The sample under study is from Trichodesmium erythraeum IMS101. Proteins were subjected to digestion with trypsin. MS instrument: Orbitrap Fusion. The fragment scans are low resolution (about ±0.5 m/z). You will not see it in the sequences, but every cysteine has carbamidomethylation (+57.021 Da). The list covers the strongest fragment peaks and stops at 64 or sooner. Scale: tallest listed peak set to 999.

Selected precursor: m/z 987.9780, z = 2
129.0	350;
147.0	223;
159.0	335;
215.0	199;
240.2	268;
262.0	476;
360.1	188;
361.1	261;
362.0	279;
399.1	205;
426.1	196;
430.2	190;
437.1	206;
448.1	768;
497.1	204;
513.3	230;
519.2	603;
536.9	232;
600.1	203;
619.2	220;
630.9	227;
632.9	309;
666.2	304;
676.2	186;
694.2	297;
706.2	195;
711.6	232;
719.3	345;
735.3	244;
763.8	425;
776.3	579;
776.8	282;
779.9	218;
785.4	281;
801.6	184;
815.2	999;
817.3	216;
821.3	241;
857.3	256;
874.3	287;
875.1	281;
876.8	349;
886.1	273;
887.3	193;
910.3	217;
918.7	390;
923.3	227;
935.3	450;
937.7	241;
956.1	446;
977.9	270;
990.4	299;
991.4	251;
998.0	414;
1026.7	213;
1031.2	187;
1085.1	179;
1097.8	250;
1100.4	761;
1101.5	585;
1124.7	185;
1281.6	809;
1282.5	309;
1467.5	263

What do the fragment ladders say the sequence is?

In neutral form, the 2+ precursor at m/z 987.9780 has a mass of 1973.941 Da.

y ions, from the C-terminus, starting at water plus a proton (19.018):
y1 147.0: +128.0 = K/Q
y2 262.0: +115.0 = D
y3 361.1: +99.1 = V
y4 448.1: +87.0 = S
y5 519.2: +71.1 = A
y7 719.3: +200.1 = tentatively A + E, or L/I + S, or T + V, order unknown
y8 776.3: +57.0 = G
y10 990.4: +214.1 = tentatively D + V, or L/I + T, order unknown
y12 1281.6: +291.2 = tentatively C(+57.02) + M, or K/Q + Y, order unknown
y13 1467.5: +185.9 = W
MH+ exceeds the last y ion by 507.4, corresponding to a stretch of undetermined residues

Starting from a proton (1.007), the b series reads from the N-terminus:
b 694.2: +693.2 = a stretch of undetermined residues
b 857.3: +163.1 = Y
b 1100.4: +243.1 = tentatively D + K/Q, or E + N, or G + W, or R + S, order unknown

Given the precursor mass, the b ion at 857.3 and the y ion at 990.4 break bonds that are 128.3 apart: K/Q
Given the precursor mass, the b ion at 1100.4 and the y ion at 990.4 break bonds that are 114.8 apart: D
Given the precursor mass, the b ion at 1100.4 and the y ion at 776.3 break bonds that are 99.3 apart: V

These steps get as far as <507.4>WY(K/Q)DVG<200.1>ASVD(K/Q), leaving the gaps open.

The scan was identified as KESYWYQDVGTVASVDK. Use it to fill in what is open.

KESY accounts for the 507.4 gap (calc. 507.233).
TV accounts for the 200.1 gap (calc. 200.116).
Calculated mass 1973.937 Da; observed 1973.941 Da.

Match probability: 0.99
Explained peaks:
ion	m/z
y1	147.0
y2	262.0
y3	361.1
y4	448.1
y5	519.2
y7	719.3
y8	776.3
y10	990.4
y12	1281.6
y13	1467.5
b5	694.2
b6	857.3
b8	1100.4
y1-H2O	129.0
y4-H2O	430.2
b2-H2O	240.2
b5-H2O	676.2
b9++ or y6-H2O	600.1
imm. W	159.0
b8 M+1	1101.5
y12 M+1	1282.5